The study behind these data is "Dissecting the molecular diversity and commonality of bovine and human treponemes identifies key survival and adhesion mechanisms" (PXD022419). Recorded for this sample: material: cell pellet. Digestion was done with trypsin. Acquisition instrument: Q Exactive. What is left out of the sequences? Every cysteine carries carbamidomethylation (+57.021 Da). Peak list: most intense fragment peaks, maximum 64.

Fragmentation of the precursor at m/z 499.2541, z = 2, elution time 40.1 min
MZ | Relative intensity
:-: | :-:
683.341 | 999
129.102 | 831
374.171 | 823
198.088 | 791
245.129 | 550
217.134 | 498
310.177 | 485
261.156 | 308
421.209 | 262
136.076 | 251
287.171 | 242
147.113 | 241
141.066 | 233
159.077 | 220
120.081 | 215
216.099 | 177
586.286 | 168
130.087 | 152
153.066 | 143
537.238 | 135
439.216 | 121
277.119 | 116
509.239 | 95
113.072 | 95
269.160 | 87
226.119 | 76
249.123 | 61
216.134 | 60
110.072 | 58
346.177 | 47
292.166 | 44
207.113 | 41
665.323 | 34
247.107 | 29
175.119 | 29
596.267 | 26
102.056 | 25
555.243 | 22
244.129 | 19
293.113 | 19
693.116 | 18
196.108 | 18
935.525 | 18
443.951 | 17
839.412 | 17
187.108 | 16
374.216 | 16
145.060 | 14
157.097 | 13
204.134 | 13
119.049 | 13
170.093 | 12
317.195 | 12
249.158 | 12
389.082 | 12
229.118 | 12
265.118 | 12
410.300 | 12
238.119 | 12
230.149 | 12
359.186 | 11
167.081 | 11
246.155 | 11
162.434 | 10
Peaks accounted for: 147.11 [y1]; 310.18 [y2]; 439.22 [y3]; 586.29 [y4]; 683.34 [y5]; 159.08 [b2]; 216.10 [b3]; 129.10 [y1-H2O]; 130.09 [y1-NH3]; 292.17 [y2-H2O]; 421.21 [y3-H2O]; 141.07 [b2-H2O]; 198.09 [b3-H2O]; 145.06 [internal SG]; 157.10 [internal GV]; 217.13 [internal PF-CO]; 226.12 [internal SGV-H2O]; 244.13 [internal SGV]; 245.13 [internal PF]; 249.12 [internal FE-CO]; 265.12 [internal EY-CO]; 277.12 [internal FE]; 293.11 [internal EY]; 374.17 [internal PFE]; 537.24 [internal PFEY]; 102.06 [imm E]; 120.08 [imm F]; 136.08 [imm Y]
Possible identities:
1) ASGVPFEYK [confident, 99%]
PTMs: none
Formula: C47H68N10O14
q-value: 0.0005
Protein match: ABC transporter permease (FUT82_12475, A0AAE6M8B2)
Position in protein: 306-314
Order taken from the database: A1-S2